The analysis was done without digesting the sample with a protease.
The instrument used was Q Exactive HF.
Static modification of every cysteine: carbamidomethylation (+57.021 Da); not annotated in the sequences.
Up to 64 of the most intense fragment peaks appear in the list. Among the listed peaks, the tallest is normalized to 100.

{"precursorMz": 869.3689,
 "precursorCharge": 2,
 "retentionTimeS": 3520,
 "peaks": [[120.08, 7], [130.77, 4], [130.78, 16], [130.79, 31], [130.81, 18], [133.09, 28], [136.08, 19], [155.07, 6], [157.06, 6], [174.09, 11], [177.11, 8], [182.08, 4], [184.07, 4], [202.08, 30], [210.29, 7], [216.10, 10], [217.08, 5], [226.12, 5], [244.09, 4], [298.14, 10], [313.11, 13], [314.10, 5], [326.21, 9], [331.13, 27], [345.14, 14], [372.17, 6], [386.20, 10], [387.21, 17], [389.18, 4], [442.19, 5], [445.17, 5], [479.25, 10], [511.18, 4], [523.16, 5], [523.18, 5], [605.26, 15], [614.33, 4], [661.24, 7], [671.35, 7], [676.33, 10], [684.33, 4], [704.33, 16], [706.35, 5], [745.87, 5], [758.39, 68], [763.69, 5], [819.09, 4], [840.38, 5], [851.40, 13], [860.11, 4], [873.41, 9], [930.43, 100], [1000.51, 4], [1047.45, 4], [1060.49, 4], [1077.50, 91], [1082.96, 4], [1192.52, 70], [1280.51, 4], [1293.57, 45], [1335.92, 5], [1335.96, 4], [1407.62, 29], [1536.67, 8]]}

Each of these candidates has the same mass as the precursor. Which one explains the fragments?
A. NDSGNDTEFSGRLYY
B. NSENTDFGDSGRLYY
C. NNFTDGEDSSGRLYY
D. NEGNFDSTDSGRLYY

B, NSENTDFGDSGRLYY.

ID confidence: 0.99
Fragment ions:
Imm-F 120.08
Imm-Y 136.08
a2 174.09
y1 182.08
b2-H2O 184.07
b2 202.08
int(NT) 216.10
int(SE) 217.08
int(EN) 244.09
b3-H2O 313.11
b3-NH3 314.10
b3 331.13
y2 345.14
b4 445.17
y4 614.33
b6 661.24
y5 671.35
y6 758.39
y7 873.41
y8 930.43
y9 1077.50
y10 1192.52
b12 1280.51
y11 1293.57
y12 1407.62
y13 1536.67